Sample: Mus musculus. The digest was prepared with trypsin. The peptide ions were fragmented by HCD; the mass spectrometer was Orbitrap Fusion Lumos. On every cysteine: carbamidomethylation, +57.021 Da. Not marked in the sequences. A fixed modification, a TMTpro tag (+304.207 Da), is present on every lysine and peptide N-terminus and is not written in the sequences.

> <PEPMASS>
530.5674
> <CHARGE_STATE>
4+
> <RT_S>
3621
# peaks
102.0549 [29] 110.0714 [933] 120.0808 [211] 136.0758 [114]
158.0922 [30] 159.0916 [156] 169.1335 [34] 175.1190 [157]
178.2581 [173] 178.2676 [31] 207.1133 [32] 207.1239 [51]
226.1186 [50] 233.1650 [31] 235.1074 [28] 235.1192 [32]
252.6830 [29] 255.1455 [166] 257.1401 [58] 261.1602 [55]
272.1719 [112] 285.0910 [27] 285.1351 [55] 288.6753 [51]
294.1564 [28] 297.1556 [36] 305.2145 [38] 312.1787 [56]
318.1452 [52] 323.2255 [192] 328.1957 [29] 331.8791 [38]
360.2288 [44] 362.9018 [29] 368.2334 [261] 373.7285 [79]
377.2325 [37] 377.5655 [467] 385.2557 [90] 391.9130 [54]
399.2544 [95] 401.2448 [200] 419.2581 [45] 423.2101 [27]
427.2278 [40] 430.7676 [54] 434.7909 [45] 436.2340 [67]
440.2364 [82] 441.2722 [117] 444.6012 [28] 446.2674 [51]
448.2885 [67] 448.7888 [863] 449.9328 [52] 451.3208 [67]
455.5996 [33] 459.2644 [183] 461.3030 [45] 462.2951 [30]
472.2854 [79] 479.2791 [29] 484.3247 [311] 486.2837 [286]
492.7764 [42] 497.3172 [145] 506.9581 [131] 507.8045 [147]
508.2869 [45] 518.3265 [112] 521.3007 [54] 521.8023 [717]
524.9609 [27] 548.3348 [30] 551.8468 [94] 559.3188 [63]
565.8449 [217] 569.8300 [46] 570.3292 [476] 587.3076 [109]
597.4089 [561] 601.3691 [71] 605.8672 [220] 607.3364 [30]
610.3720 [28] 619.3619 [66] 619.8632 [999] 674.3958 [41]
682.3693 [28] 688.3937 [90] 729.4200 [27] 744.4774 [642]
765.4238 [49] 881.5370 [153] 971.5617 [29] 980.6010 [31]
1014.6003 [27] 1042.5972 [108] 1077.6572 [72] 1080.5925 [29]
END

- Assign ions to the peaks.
  175.12 = y1 | 272.17 = y2 | 385.26 = y3 | 484.32 = y4 | 597.41 = y5 | 744.48 = y6 | 881.54 = y7 | 441.27 = y7++ | 980.60 = y8 | 1077.66 = y9 | 288.68 = b2++ | 373.73 = b4++ | 971.56 = b6 | 486.28 = b6++ | 1042.60 = b7 | 521.80 = b7++ | 570.33 = b8++ | 619.86 = b9++ | 688.39 = b10++ | 459.26 = b10+++ | 508.29 = b11+++ | 158.09 = y1-NH3 | 255.15 = y2-NH3 | 368.23 = y3-NH3 | 559.32 = b2-NH3 | 729.42 = b4-NH3 | 1014.60 = a7 | 226.12 = int. PQ | 233.17 = int. FL-CO | 257.14 = int. HF-CO | 261.16 = int. FL | 285.14 = int. HF | 297.16 = int. APQ | 360.23 = int. FLV | 110.07 = imm H | 120.08 = imm F | 305.21 = whole tag

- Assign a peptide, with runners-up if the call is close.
  RDVAPQAPVHFLVIPR (very strong, 99%)

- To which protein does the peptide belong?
  Adenosine 5'-monophosphoramidase HINT2 (Hint2, Q9D0S9), residues 79 to 94.

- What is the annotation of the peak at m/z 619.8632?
  m/z: 619.8632 | Ion: b9++ | Description: the first 9 residues (RDVAPQAPV), charge 2+